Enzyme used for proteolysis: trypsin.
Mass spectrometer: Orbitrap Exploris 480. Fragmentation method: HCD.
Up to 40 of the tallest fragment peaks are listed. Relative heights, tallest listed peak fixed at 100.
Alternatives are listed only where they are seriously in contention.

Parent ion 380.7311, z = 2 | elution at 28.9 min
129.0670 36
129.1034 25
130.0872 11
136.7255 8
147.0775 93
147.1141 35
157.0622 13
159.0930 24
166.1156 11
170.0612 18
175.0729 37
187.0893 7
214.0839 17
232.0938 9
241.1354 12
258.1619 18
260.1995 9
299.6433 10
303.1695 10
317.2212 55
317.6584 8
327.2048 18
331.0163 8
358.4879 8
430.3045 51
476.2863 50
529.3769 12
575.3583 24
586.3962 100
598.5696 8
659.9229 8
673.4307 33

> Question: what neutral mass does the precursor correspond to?
A neutral mass of 759.448 Da follows from (m/z − 1.00728) × 2.

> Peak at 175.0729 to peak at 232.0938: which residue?
The difference is 57.0209, which corresponds to glycine (G), residue mass 57.0215.

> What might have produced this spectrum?
* SSGVIGLK [99%]

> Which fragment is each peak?
129.1034 y1-H2O, 130.0872 y1-NH3, 147.0775 a2, 147.1141 y1, 157.0622 b2-H2O, 175.0729 b2, 214.0839 b3-H2O, 232.0938 b3, 260.1995 y2, 317.2212 y3, 327.2048 int. GVIG, 430.3045 y4, 529.3769 y5, 586.3962 y6, 673.4307 y7

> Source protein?
Coatomer subunit delta (LOC113505136, A0A7E5WRU4), residues 334 to 341.

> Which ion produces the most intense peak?
The peak at m/z 586.3962 comes from y6, that is, the last 6 residues (GVIGLK), charge 1+.

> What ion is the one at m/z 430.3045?
m/z 430.3045 is labelled y4, which refers to the last 4 residues (IGLK), charge 1+.

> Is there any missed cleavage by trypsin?
Missed sites: 0.